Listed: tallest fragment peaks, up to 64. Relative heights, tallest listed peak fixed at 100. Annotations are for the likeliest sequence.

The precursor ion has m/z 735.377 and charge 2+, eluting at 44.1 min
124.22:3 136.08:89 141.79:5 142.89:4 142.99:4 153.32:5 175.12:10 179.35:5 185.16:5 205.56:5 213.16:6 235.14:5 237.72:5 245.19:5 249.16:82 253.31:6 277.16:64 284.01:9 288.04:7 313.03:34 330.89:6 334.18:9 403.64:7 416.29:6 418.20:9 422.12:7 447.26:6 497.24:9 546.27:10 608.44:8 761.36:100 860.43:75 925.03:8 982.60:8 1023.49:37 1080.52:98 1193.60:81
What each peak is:
175.12 y(1)
418.20 y(4)
546.27 y(5)
761.36 y(7)
860.43 y(8)
1023.49 y(9)
1080.52 y(10)
1193.60 y(11)
277.16 b(2)
447.26 b(4)
249.16 a(2)
334.18 int. LGY
136.08 imm. Y
Top candidate: YLLGYVSQQGGQ(+0.98)R, 0.90; YLLGYVSQQ(+0.98)GGQR, 0.10
The peaks do not settle the modification site.
Modified residues: deamidation on Q12
Formula: C65H100N18O21
Share of listed intensity explained: 80%
From protein: Protein fem-1 homolog B (FEM1B, Q9UK73)
Residues: 34-46

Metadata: The sample was prepared from Homo sapiens. The protease used was trypsin. Spectra were acquired by HCD fragmentation.